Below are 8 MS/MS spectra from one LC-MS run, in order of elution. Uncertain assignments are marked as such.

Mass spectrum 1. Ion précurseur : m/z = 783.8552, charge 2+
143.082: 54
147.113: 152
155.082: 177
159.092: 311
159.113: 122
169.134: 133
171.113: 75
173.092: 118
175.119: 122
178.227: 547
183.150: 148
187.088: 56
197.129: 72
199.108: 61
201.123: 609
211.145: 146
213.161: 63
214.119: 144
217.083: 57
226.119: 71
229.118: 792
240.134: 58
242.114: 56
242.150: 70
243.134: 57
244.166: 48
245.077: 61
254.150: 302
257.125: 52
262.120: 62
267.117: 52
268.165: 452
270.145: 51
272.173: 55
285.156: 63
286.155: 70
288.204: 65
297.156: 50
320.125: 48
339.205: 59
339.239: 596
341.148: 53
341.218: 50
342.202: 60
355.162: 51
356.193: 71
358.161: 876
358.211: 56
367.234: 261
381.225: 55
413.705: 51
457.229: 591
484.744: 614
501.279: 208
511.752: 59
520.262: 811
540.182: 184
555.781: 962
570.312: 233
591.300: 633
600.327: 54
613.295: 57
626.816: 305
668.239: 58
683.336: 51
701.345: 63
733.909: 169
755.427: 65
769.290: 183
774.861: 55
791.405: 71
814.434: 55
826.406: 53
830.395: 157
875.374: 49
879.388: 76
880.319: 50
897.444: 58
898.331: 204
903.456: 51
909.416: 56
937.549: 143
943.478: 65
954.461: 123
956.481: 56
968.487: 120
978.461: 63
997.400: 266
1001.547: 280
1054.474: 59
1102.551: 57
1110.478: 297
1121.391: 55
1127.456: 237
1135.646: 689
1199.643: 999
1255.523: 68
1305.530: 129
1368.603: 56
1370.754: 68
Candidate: DLEVIVETQKDEC(mmts) (very strong)
Modified residues: methylthio (MMTS) blocking on C13; Error: +0.3 ppm; Backbone bonds with an ion: 8 of 12; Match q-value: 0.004; Taxon: Mus musculus; Residues the ladder does not order: D1-L2, K10-C13
Peak assignments: 358.16: b3 | 229.12: b2 | 201.12: a2 | 457.23: b4 | 626.82: b11-H2O++ | 1110.48: y9 | 997.40: y8 | 570.31: b5 | 898.33: y7 | 540.18: y4 | 769.29: y6 | 342.20: internal LEV | 668.24: y5 | 358.21: internal TQK | 774.86: prec-H2O++ | 880.32: y7-H2O

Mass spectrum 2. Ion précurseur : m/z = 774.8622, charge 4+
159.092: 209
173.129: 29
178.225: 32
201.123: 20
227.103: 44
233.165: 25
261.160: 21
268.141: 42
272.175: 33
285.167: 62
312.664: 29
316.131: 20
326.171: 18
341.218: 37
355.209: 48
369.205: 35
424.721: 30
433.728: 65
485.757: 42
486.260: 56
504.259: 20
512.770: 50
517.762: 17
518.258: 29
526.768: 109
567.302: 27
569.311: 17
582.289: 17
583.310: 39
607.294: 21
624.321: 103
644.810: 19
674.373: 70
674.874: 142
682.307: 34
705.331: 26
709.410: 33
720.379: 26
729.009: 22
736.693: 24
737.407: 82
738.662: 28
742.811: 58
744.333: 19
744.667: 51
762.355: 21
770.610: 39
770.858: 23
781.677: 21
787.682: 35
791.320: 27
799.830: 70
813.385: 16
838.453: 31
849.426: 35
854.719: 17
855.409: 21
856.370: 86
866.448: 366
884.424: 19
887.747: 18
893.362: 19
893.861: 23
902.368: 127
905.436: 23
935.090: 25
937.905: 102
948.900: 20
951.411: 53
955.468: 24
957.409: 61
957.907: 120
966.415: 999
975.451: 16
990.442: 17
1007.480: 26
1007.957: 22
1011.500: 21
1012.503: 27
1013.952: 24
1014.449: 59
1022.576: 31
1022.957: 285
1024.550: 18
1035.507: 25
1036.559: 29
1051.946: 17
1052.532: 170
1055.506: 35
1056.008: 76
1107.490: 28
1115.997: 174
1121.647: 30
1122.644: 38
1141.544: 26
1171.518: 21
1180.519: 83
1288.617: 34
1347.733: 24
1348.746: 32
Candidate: QRPGQGLEWIGRIAP(ox)GSGSTYYNEMFK with a calcium ion in place of two protons (+37.947 Da); the site is not settled (very weak); alternatively QRPGQGLEWIGRIAPGSGSTYYNEM(ox)FK, carrying a calcium ion in place of two protons (+37.947 Da) at an undetermined site (very weak)
Same sequence; the site is what is uncertain.
Peak assignments (top candidate): 966.42: y17++ | 866.45: b8 | 1022.96: y18++ | 159.09: imm(W) | 1116.00: y19++ | 1052.53: b9 | 957.91: y17-NH3++ | 526.77: b9++ | 624.32: b6 | 937.91: y16++ | 1180.52: y20++ | 737.41: b7 | 433.73: b8++ | 285.17: b2 | 957.41: y17-H2O++ | 1014.45: y18-NH3++ | 268.14: b2-NH3 | 770.61: prec-NH3++++ | 583.31: b10++ | 369.21: b7++ | 849.43: b8-NH3 | 682.31: y18+++ | 709.41: a7 | 838.45: b15++ | 424.72: b8-H2O++ | 518.26: b9-NH3++ | 312.66: b6++ | 1107.49: y19-NH3++ | 567.30: b5 | 720.38: b7-NH3 | 935.09: b25+++ | 1035.51: b9-NH3 | 1013.95: y18-H2O++ | 770.86: prec-NH3++++ isotope | 607.29: b6-NH3 | 1171.52: y20-H2O++ | 316.13: internal EW | 744.33: y19+++ | 517.76: b9-H2O++ | 582.29: internal PGQGLE

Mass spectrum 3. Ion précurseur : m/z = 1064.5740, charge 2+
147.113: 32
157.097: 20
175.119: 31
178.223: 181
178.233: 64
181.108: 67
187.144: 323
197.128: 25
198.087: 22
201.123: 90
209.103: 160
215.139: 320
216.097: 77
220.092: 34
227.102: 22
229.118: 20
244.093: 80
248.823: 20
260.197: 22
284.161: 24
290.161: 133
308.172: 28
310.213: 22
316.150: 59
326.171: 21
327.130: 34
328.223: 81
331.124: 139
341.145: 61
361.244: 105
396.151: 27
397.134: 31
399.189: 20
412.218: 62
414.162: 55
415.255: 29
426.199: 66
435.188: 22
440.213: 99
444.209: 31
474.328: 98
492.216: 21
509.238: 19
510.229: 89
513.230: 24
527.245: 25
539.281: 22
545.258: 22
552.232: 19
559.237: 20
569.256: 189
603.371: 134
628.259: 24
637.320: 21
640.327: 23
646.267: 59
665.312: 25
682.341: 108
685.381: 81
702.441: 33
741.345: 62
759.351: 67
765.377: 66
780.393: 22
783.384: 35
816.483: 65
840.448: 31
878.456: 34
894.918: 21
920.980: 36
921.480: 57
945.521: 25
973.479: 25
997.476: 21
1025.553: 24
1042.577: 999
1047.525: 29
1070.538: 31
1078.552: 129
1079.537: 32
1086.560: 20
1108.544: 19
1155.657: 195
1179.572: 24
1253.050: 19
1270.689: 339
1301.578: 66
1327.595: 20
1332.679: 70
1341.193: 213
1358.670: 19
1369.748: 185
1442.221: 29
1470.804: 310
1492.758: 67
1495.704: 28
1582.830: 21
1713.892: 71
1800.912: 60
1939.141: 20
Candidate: TILSN(deam)QTVDIPENVEITLK (moderate); alternatively TILSNQ(deam)TVDIPENVEITLK (very weak)
Same sequence; the site is what is uncertain.
Peak assignments (top candidate): 1042.58: y9 | 1270.69: y11 | 187.14: a2 | 215.14: b2 | 1470.80: y13 | 1155.66: y10 | 569.26: internal PENVE | 1369.75: y12 | 331.12: internal SN(deam)Q | 603.37: y5 | 682.34: internal PENVEI | 361.24: y3 | 440.21: internal PENV | 474.33: y4 | 201.12: internal LS | 328.22: b3 | 685.38: y12++ | 244.09: internal N(deam)Q | 216.10: internal N(deam)Q-CO | 1713.89: y15 | 816.48: y7 | 341.15: internal PEN | 1800.91: y16 | 316.15: internal LSN(deam) | 702.44: y6 | 147.11: y1 | 840.45: b8-H2O | 444.21: internal LSN(deam)Q | 415.26: b4 | 973.48: b9 | 945.52: y8 | 197.13: b2-H2O | 1025.55: y9-NH3 | 640.33: b6-H2O | 227.10: internal PE | 310.21: b3-H2O | 260.20: y2 | 326.17: internal DIP | 229.12: internal DI | 1086.56: b10

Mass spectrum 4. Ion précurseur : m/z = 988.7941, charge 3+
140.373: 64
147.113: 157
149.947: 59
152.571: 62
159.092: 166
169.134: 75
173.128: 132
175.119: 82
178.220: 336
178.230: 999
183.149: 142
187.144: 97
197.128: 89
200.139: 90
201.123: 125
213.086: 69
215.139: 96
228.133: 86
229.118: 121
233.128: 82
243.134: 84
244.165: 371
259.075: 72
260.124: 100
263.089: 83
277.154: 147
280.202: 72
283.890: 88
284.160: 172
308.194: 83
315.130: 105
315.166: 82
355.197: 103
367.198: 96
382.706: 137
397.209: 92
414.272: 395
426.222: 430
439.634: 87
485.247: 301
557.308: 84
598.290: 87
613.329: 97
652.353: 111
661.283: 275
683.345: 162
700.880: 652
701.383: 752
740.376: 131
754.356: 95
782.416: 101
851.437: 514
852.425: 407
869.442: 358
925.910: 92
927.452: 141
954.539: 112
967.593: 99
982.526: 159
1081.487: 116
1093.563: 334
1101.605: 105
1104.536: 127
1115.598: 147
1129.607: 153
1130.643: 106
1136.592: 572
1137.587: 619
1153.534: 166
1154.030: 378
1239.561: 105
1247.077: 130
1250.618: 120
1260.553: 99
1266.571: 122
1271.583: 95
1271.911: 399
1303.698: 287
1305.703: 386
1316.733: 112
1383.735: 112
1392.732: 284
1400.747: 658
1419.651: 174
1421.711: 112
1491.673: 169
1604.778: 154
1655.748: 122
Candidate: YLAGADPSTVEM(ox)C(mmts)YPPIIQSGGNYNLK picked at isotope +1 (strong)
Modified residues: oxidation on M12 and methylthio (MMTS) blocking on C13; Backbone bonds with an ion: 7 of 26; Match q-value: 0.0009; Residues the ladder does not order: Y1-L2, A3-C13, P16-I17, I18-Q19, S20-L26
Peak assignments: 701.38: y13++ isotope | 1400.75: y13 | 700.88: y13++ | 852.43: y8 | 1093.56: y10 | 1303.70: y12 | 147.11: y1 | 277.15: b2 | 1383.74: y13-NH3 | 652.35: y12++ | 782.42: y14++

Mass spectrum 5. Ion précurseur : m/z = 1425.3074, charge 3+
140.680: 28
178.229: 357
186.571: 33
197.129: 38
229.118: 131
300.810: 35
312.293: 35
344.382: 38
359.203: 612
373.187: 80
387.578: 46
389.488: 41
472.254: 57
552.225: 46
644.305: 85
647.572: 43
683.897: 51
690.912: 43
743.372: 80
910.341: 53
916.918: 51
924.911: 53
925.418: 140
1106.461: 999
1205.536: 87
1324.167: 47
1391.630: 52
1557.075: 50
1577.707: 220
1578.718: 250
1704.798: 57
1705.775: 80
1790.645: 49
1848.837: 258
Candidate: VEYTPYEEGVHSVDVTYDGSPVPSSPFQVPVTEGC(mmts)DPSR picked at isotope +2 (weak)
Peak assignments: 1106.46: y10 | 359.20: y3 | 1848.84: y17 | 1578.72: y14 isotope | 1577.71: y14 | 925.42: y17++ isotope | 229.12: b2 | 1205.54: y11 | 644.31: internal PSSPFQ | 373.19: internal PFQ | 1704.80: b15 | 472.25: internal PFQV | 924.91: y17++ | 910.34: y8 | 1391.63: b12 | 197.13: internal PV

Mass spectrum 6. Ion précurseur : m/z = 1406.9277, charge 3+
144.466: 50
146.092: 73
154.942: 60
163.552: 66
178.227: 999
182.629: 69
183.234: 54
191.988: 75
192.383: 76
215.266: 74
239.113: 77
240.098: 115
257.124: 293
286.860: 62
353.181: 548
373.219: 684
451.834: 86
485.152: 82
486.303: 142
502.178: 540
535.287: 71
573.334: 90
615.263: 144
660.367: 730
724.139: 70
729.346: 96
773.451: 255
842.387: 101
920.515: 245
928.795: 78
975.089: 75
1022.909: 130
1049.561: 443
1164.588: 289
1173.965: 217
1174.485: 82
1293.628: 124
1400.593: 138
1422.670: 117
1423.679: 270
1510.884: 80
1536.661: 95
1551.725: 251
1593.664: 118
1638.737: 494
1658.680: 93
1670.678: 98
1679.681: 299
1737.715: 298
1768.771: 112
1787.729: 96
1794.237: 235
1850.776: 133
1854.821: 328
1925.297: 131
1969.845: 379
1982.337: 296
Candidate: QQLC(mmts)LLDGDDRDQ(deam)EEEESVDSESEEEDEFISSLPTR (strong)
Modified residues: methylthio (MMTS) blocking on C4 and deamidation on Q13; Error: +1.8 ppm; Backbone bonds with an ion: 18 of 35; Taxon: Mus musculus; Residues the ladder does not order: L6-V19, S21-E22, P34-R36
Peak assignments: 660.37: y6 | 373.22: y3 | 353.18: b3-NH3 | 502.18: b4-NH3 | 1638.74: y14 | 1049.56: y9 | 1969.85: y17 | 1854.82: y16 | 257.12: b2 | 1164.59: y10 | 773.45: y7 | 1551.73: y13 | 920.52: y8 | 1794.24: y31++ | 1173.97: b20-H2O++ | 615.26: b5-NH3 | 486.30: y4 | 1400.59: b12-H2O | 1850.78: y32++ | 1925.30: y33++ | 1293.63: y11 | 1422.67: y12 | 240.10: b2-NH3 | 842.39: b7-H2O | 1787.73: b15-H2O | 1658.68: b14-H2O | 573.33: y5 | 239.11: b2-H2O

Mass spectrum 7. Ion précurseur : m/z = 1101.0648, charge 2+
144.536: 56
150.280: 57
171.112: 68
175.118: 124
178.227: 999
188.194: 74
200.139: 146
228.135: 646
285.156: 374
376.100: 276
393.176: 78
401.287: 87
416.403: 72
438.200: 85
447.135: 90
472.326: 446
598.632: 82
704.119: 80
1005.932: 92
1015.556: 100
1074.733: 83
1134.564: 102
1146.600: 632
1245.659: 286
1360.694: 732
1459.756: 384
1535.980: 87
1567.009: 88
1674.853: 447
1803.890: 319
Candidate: NLGIESQVDVMQQATN(deam)AILR (strong); alternatively NLGIESQVDVMQ(deam)QATNAILR (very weak)
Same sequence; the site is what is uncertain.
Modified residues: deamidation on N16; Error: -0.3 ppm; Backbone bonds with an ion: 12 of 19; Taxon: Mus musculus; Residues the ladder does not order: N1-L2, S6-Q7, Q12-N16
Peak assignments (top candidate): 1360.69: y12 | 228.14: b2 | 1146.60: y10 | 1674.85: y15 | 472.33: y4 | 1459.76: y13 | 285.16: b3 | 1803.89: y16 | 1245.66: y11 | 200.14: a2 | 175.12: y1 | 1015.56: y9 | 401.29: y3 | 171.11: internal LG

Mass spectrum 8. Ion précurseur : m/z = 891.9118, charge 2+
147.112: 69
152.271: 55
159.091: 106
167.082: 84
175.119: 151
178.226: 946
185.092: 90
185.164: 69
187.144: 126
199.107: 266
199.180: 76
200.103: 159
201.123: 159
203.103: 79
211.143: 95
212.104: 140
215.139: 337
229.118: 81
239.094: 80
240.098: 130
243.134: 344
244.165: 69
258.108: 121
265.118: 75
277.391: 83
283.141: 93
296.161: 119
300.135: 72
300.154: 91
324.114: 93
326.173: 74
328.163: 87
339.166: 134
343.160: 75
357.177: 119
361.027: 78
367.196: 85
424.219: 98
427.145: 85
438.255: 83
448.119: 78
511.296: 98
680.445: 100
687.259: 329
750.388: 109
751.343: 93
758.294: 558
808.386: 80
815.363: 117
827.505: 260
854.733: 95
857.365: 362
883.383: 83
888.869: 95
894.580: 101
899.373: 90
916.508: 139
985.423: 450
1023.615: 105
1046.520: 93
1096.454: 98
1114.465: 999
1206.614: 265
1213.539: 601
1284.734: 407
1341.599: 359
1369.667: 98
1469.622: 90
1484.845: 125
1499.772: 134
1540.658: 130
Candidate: ELAQQVQ(deam)QVAAEYC(mmts)R (very strong)
Modified residues: deamidation on Q7 and methylthio (MMTS) blocking on C14; Error: +0.8 ppm; Backbone bonds with an ion: 10 of 14; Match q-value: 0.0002; Taxon: Mus musculus; Residues the ladder does not order: E1-L2, A3-Q4, A11-Y13
Peak assignments: 1114.47: y9 | 1213.54: y10 | 758.29: y6 | 985.42: y8 | 857.37: y7 | 1341.60: y11 | 243.13: b2 | 215.14: a2 | 687.26: y5 | 200.10: internal AQ | 201.12: internal VQ(deam)-CO | 175.12: y1 | 258.11: internal Q(deam)Q | 296.16: b3-H2O | 357.18: internal QVQ(deam) | 1096.45: y9-H2O | 424.22: b4-H2O | 324.11: y2 | 328.16: internal AQQ | 229.12: internal VQ(deam)

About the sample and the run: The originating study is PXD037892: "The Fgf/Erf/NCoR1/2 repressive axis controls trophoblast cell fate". Species sampled: Mus musculus. Digestion of the proteins employed trypsin. Fragmentation was done with HCD.